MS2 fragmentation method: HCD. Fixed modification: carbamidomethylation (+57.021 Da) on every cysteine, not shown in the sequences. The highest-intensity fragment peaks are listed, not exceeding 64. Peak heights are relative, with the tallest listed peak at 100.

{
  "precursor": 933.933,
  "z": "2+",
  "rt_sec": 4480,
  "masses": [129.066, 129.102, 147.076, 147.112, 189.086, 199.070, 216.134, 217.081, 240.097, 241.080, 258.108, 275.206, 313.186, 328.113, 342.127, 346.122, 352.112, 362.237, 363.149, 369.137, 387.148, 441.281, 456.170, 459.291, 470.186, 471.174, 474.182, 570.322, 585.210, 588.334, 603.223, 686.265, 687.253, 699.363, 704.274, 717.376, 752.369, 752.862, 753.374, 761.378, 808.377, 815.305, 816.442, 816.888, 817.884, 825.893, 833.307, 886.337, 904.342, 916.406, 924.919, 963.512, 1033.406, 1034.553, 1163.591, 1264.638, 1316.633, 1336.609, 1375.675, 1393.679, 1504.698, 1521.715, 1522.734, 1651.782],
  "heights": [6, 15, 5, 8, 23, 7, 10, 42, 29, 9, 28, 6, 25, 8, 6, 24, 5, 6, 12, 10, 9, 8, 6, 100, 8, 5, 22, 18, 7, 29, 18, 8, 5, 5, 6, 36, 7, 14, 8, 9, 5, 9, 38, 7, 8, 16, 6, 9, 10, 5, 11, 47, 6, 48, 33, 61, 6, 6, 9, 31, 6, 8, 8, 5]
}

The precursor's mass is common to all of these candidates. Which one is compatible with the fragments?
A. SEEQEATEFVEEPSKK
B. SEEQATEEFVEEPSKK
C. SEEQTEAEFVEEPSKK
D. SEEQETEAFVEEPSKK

D, i.e. SEEQETEAFVEEPSKK.

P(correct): 99%
Ion assignments: y4 (459.291), y11 (1264.638), y9 (1034.553), y8 (963.512), b2 (217.081), y7 (816.442), y6 (717.376), y10 (1163.591), y12 (1393.679), y5 (588.334), int(EQ-18) (240.097), int(EQ) (258.108), int(PSK) (313.186), b3 (346.122), a2 (189.086), b4 (474.182), y5-18 (570.322), b5 (603.223), y14^2 (825.893), y1-18 (129.102), y13-17^2 (752.862), precursor-18^2 (924.919), int(EEQ-18) (369.137), b8 (904.342), int(SK) (216.134), y13^2 (761.378), b8-18 (886.337), b7-18 (815.305), y12-18 (1375.675), int(EEQ) (387.148), y4-18 (441.281), b6-18 (686.265), y1 (147.112), b3-18 (328.113), y13-18^2 (752.369), y14-18^2 (816.888), b5-18 (585.210), b2-18 (199.070), y3 (362.237), b6 (704.274), y2 (275.206), b4-18 (456.170), b7 (833.307), b9-18 (1033.406), y13-17 (1504.698), b6-17 (687.253), y6-18 (699.363)